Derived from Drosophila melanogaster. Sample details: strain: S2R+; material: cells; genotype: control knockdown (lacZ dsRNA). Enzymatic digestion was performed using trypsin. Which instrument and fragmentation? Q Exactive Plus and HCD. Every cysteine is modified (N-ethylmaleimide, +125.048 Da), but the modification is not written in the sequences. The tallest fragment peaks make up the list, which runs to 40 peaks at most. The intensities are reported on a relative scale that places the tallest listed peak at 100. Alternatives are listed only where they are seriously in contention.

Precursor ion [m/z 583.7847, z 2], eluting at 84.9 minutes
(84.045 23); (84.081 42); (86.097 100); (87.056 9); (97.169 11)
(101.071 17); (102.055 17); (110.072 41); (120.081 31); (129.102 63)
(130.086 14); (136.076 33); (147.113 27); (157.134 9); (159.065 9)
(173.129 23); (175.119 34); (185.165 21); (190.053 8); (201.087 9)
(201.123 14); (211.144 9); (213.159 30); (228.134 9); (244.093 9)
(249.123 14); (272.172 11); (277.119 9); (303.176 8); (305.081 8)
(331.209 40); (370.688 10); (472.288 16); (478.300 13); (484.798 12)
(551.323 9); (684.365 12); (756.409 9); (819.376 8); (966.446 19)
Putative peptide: SLFMQQEQR
Confidence in the match: high
PTMs: none
Chemical formula: C49H79N15O16S
Mass error: -0.1 ppm
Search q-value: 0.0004
Source protein: Trithorax group protein osa (osa, Q8IN94)
Stretches of unproven order: S1-L2, M4-E7
Peaks accounted for: 175.119 y1; 303.176 y2; 819.376 y6; 966.446 y7; 201.123 b2; 173.129 a2; 84.045 immonium E-H2O; 86.097 immonium L/I; 101.071 immonium Q; 102.055 immonium E; 120.081 immonium F